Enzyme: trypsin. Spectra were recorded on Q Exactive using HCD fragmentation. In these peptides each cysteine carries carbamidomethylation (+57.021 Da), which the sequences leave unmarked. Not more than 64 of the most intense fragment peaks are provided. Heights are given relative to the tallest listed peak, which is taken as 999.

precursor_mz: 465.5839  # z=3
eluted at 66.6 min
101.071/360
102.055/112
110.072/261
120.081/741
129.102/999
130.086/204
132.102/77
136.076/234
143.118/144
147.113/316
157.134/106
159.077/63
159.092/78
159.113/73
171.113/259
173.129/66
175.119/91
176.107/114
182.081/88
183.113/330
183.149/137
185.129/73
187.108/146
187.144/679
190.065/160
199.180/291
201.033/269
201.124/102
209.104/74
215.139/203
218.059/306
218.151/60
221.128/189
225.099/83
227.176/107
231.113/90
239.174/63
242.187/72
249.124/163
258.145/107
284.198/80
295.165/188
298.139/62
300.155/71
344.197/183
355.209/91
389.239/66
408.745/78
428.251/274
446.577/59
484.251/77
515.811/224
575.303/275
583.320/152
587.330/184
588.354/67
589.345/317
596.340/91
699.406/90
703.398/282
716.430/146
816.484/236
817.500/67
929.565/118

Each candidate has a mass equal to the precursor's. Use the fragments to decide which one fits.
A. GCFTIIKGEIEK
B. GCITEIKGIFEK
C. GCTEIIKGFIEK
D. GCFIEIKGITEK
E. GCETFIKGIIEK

Final answer: A, GCFTIIKGEIEK. Per candidate, the matched b and y ions number 10 for A, 3 for B, 4 for C, 4 for D and 4 for E.

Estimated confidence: secure
Interpreted peaks: imm E (102.055), imm F (120.081), y1-H2O (129.102), y1-NH3 (130.086), y1 (147.113), a2 (190.065), b2 (218.059), y2-H2O (258.145), int GEI (300.155), y3 (389.239), y7++ (408.745), int IKGE (428.251), y11+++ (446.577), y9++ (515.811), y5 (575.303), y10++ (589.345), y6 (703.398), y7 (816.484), y8 (929.565)